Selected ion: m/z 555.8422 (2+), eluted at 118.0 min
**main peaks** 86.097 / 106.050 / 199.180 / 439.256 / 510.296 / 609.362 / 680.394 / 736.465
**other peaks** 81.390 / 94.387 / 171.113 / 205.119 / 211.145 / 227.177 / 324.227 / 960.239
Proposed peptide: ILPLLDAVAVS
Confidence: 99%
Also possible: n/a
Calculated mass: 1109.6696 Da
Precursor mass error: +0.2 ppm
Share of listed intensity explained: 86%
Interpreted peaks:
- 86.097: Imm-L/I
- 106.050: y1
- 171.113: int(AV)
- 199.180: a2
- 205.119: y2
- 211.145: int(LP)
- 227.177: b2
- 324.227: b3
- 439.256: int(PLLD)
- 510.296: int(PLLDA)
- 609.362: int(PLLDAV)
- 736.465: b7

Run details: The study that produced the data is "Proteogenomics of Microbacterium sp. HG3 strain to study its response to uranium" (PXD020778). Sample organism: Microbacterium sp. Peptides were produced with trypsin as the protease. The measurements were made on Q Exactive HF.